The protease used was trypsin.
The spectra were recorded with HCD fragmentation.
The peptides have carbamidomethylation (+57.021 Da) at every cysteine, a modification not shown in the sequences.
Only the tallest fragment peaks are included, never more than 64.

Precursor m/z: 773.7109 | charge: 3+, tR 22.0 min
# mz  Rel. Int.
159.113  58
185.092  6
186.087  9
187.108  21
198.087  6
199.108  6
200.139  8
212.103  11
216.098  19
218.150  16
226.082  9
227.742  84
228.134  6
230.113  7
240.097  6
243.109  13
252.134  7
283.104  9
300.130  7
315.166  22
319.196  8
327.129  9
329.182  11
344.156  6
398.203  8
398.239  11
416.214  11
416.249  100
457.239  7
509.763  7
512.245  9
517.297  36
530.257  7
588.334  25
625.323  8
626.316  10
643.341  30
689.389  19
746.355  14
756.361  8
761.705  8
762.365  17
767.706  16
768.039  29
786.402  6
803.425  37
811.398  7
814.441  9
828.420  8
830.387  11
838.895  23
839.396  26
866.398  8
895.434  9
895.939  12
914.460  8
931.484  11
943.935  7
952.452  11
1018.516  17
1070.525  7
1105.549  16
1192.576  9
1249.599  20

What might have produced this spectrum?
SVQTNLGQNQGSSSQNTATPTAK
ID confidence: near certain, 99%

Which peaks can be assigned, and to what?
159.113: a2+
186.087: int. GQ
187.108: b2+
198.087: int. TN-H2O
199.108: int. TP
200.139: y2-H2O+
212.103: int. QT-H2O
216.098: int. TN
218.150: y2+
228.134: int. VQ
230.113: int. QT
243.109: int. QN
300.130: int. GQN
315.166: b3+
319.196: y3+
329.182: int. VQT
344.156: int. QTN
398.203: b4-H2O+
398.239: y4-H2O+
416.214: b4+
416.249: y4+
457.239: y9-H2O++
509.763: y10++
512.245: b5-H2O+
517.297: y5+
530.257: b5+
588.334: y6+
626.316: b6-NH3+
643.341: b6+
746.355: y15++
767.706: p-H2O+++
768.039: p-NH3+++
786.402: y8-NH3+
803.425: y8+
811.398: b8-NH3+
828.420: b8+
830.387: y17-NH3++
838.895: y17++
839.396: y17++ M+1
895.434: y18++
895.939: y18++ M+1
914.460: y9-NH3+
931.484: y9+
952.452: y19++
1018.516: y10+
1070.525: b10+
1105.549: y11+
1192.576: y12+
1249.599: y13+

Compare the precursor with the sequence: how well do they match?
Against the calculated m/z of 773.7106, the error is +0.4 ppm.